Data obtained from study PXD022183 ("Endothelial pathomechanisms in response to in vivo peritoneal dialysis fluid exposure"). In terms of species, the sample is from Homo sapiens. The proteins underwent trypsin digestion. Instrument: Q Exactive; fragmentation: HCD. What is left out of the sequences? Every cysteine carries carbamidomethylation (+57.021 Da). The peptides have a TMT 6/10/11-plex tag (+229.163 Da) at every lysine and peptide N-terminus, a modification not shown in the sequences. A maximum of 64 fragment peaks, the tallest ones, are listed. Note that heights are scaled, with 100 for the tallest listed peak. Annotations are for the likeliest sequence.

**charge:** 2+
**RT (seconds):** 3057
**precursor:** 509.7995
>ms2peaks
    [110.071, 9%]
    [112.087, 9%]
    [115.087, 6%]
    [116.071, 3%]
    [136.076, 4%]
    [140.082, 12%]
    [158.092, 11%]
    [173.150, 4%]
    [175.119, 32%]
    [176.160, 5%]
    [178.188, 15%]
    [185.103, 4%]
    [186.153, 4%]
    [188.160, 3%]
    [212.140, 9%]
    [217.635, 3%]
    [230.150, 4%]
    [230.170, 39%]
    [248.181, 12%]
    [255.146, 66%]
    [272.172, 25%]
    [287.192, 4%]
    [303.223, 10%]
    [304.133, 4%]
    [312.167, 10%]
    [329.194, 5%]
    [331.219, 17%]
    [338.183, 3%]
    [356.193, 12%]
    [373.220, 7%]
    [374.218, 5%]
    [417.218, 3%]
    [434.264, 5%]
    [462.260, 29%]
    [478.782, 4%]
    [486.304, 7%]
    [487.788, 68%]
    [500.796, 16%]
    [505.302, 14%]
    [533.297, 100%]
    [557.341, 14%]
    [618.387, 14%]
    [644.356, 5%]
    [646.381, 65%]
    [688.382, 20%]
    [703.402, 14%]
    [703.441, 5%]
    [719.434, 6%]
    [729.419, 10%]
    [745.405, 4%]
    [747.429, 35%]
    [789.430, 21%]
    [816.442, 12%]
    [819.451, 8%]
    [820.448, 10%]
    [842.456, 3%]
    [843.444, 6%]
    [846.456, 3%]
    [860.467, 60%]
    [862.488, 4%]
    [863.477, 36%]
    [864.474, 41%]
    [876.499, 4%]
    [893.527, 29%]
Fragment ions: 175.119 [y(1)]; 272.172 [y(2)]; 373.220 [y(3)]; 486.304 [y(4)]; 557.341 [y(5)]; 688.382 [y(6)]; 331.219 [b(1)]; 462.260 [b(2)]; 533.297 [b(3)]; 646.381 [b(4)]; 747.429 [b(5)]; 158.092 [y(1)-NH3]; 255.146 [y(2)-NH3]; 356.193 [y(3)-NH3]; 729.419 [b(5)-H2O]; 303.223 [a(1)]; 434.264 [a(2)]; 505.302 [a(3)]; 618.387 [a(4)]; 719.434 [a(5)]; 500.796 [precursor-H2O^2]; 417.218 [internal MAIT]; 112.087 [immonium R-NH3]; 230.170 [tag ion]
Matches:
1) TMAITPR 99%
Modified residues: only the fixed ones
Calculated monoisotopic mass: 1017.5844 Da
Precursor error: +0.1 ppm
Intensity explained: 55%
Bonds covered: 6 of 6
From protein: Cytoplasmic dynein 1 heavy chain 1 (DYNC1H1, Q14204)
Species: Homo sapiens
Residues the ladder does not order: none